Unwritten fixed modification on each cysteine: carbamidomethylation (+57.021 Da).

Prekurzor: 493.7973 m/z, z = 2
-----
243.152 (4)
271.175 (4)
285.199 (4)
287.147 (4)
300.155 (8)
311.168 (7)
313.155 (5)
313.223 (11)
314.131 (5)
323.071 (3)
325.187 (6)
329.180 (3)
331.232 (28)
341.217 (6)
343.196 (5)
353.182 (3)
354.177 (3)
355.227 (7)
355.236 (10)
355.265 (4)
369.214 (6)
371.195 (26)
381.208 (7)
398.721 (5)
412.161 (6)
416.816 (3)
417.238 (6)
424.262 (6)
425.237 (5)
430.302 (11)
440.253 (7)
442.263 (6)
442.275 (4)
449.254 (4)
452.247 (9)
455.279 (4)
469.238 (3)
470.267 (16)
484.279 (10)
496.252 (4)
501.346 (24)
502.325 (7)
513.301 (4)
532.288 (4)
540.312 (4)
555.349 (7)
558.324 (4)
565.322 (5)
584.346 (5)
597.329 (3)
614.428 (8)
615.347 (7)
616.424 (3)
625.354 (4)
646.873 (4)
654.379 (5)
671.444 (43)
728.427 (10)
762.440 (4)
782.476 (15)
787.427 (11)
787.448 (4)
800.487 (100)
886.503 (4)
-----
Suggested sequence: SVEGLAVLAK - 99%
Mods: none | Monoisotopic mass: 985.5808 Da | Explained intensity: 51% | Source protein: DUF599 domain-containing protein (CCNA_01070, A0A0H3C5G8) | Protein's organism: Caulobacter vibrioides | Precursor neutral mass: 985.580 Da | Order taken from the database: S1-V2, L8-K10
Interpreted peaks: int. EGL at 300.16; y3-H2O at 313.22; y3 at 331.23; int. GLAV at 341.22; int. AVLA at 355.24; int. EGLA at 371.20; y4 at 430.30; y5 at 501.35; y6 at 614.43; y7 at 671.44; y8-H2O at 782.48; y8 at 800.49

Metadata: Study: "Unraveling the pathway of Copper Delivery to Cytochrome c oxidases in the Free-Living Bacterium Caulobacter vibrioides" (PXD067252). The sample was prepared from Caulobacter vibrioides NA1000. Sample details: strain: NA1000; material: whole cells. Protease used: trypsin. For these measurements the instrument was timsTOF Pro.